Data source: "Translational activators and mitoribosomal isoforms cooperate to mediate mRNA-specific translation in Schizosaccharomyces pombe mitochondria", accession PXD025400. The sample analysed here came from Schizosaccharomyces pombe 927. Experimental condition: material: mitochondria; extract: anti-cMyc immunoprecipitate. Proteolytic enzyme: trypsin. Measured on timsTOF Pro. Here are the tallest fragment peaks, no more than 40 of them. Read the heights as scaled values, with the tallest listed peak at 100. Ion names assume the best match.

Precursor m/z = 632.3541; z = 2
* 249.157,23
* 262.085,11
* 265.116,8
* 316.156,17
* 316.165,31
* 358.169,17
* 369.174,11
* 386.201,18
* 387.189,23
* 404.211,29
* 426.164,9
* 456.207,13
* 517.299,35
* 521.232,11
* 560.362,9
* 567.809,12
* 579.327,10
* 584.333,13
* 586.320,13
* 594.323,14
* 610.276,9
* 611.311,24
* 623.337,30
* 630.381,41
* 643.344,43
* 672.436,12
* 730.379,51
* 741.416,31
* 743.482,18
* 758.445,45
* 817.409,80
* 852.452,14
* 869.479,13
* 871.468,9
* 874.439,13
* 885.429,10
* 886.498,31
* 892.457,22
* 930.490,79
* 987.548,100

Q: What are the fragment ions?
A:
249.16,a2
265.12,int YT
358.17,int TQQ
386.20,y3-18
387.19,y3-17
404.21,y3
517.30,y4
521.23,int YTQQ
623.34,precursor-18(2+)
630.38,y5
730.38,b6-17
741.42,y6-17
758.45,y6
869.48,y7-17
886.50,y7
987.55,y8

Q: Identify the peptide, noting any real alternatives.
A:
1. IYTQQLLQEK 99%

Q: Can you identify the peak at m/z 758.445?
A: The peak at m/z 758.445 is the ion y6, which here means the last 6 residues (QLLQEK), charge 1+.

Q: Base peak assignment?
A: m/z 987.548 is identified as y8, representing the last 8 residues (TQQLLQEK), charge 1+.

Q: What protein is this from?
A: 2-oxoglutarate dehydrogenase, mitochondrial (kgd1, O74378), residues 532 to 541.

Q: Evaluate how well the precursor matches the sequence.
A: Referenced to the computed m/z of 632.3508, the error is +5.2 ppm.